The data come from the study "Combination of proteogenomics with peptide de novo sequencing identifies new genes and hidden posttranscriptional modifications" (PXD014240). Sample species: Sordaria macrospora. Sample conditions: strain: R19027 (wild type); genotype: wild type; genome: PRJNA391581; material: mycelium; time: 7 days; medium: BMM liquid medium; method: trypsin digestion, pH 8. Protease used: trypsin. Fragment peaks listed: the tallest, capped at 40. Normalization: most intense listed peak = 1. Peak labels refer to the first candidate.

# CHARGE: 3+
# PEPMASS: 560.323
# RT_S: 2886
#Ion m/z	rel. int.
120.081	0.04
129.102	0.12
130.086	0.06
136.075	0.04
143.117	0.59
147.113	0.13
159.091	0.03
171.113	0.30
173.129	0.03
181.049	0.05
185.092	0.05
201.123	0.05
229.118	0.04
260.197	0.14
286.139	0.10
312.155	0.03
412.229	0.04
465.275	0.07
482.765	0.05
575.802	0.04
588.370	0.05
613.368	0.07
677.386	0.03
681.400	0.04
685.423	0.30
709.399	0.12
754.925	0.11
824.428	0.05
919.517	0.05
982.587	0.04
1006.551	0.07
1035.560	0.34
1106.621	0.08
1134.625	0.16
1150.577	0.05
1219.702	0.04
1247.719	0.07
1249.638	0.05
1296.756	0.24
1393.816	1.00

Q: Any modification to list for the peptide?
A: No modifications to list.

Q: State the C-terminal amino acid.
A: That is lysine (K).

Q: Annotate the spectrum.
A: 147.113 [y1], 260.197 [y2], 588.370 [y6], 685.423 [y7], 982.587 [y10], 613.368 [y12(2+)], 1296.756 [y13], 1393.816 [y14], 465.275 [y14(3+)], 754.925 [y15(2+)], 171.113 [b2], 286.139 [b3], 129.102 [y1-18], 130.086 [y1-17], 143.117 [a2], 173.129 [SL-28 internal], 185.092 [PS internal], 201.123 [SL internal], 229.118 [LD internal], 412.229 [PASR internal]

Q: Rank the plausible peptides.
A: GLDPASRPSLPSAAVLK - very strong